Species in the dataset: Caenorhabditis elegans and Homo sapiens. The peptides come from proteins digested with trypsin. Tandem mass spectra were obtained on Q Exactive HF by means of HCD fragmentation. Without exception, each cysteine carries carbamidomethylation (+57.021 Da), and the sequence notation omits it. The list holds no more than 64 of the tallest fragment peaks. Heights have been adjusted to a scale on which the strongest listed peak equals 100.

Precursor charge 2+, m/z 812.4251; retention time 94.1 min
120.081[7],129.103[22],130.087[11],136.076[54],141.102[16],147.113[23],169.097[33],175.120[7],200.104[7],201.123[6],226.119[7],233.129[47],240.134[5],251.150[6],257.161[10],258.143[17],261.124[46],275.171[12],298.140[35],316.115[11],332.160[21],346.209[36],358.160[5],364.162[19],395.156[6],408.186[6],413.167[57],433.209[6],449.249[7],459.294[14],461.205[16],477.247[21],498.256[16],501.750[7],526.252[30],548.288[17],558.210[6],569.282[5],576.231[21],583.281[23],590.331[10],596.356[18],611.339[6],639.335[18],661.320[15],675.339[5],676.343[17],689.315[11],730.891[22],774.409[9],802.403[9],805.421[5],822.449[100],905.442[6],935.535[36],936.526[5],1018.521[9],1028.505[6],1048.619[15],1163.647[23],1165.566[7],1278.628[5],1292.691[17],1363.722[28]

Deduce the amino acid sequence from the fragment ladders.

The precursor at m/z 812.4251, charge 2+, has a neutral mass of 1622.836 Da.

y series, read from the C-terminus, beginning at water plus a proton (19.018):
y1 147.113: +128.095 = K
y2 275.171: +128.058 = Q
y3 346.209: +71.038 = A
y4 459.294: +113.085 = L/I
y5 596.356: +137.062 = H
y7 822.449: +226.093 = possibly E + P (order not shown)
y8 935.535: +113.086 = L/I
y9 1048.619: +113.084 = L/I
y10 1163.647: +115.028 = D
y11 1292.691: +129.044 = E
y12 1363.722: +71.031 = A
From the last y ion to the whole peptide (MH+): 260.12 = possibly L/I + M(+15.99), or P + Y (order not shown)

b ions: N-terminus first, starting mass one proton (1.007):
b2 261.124: +260.117 = possibly L/I + M(+15.99), or P + Y (order not shown)
b3 332.160: +71.036 = A
b4 461.205: +129.045 = E
b5 576.231: +115.026 = D
b6 689.315: +113.084 = L/I
b7 802.403: +113.088 = L/I
b9 1028.505: +226.102 = possibly E + P (order not shown)
b10 1165.566: +137.061 = H

So far the sequence reads <gap 260.117>AEDLL<gap 226.102>HLAQK, with masses in place of the unread parts. Each L may be isoleucine.

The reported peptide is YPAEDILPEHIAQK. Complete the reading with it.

The gap of 260.117 is YP, calculated 260.116.
The gap of 226.102 is PE, calculated 226.095.
The whole peptide comes to 1622.830 Da, against 1622.836 measured.

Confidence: very strong
Fragment annotation:
  822.449 y7
  413.167 internal-PAED
  136.076 Imm-Y
  233.129 a2
  261.124 b2
  935.535 y8
  346.209 y3
  298.140 internal-PAE
  169.097 internal-PA
  526.252 internal-PAEDI
  1363.722 y12
  1163.647 y10
  147.113 y1
  583.281 b10++
  730.891 y13++
  129.103 y1-H2O
  576.231 b5
  477.247 internal-LPEH
  332.160 b3
  364.162 internal-PEH
  596.356 y5
  639.335 internal-PAEDIL
  676.343 internal-PEHIAQ
  1292.691 y11
  548.288 internal-PEHIA
  258.143 y2-NH3
  141.102 internal-PA-CO
  461.205 b4
  661.320 a6
  1048.619 y9
  459.294 y4
  275.171 y2
  689.315 b6
  130.087 y1-NH3
  316.115 internal-AED
  257.161 y2-H2O
  802.403 b7
  774.409 a7
  1165.566 b10
  200.104 internal-AQ
  433.209 a4
  251.150 internal-HI
  1028.505 b9
  358.160 internal-EDI
  675.339 b12++
  805.421 y7-NH3
  1278.628 b11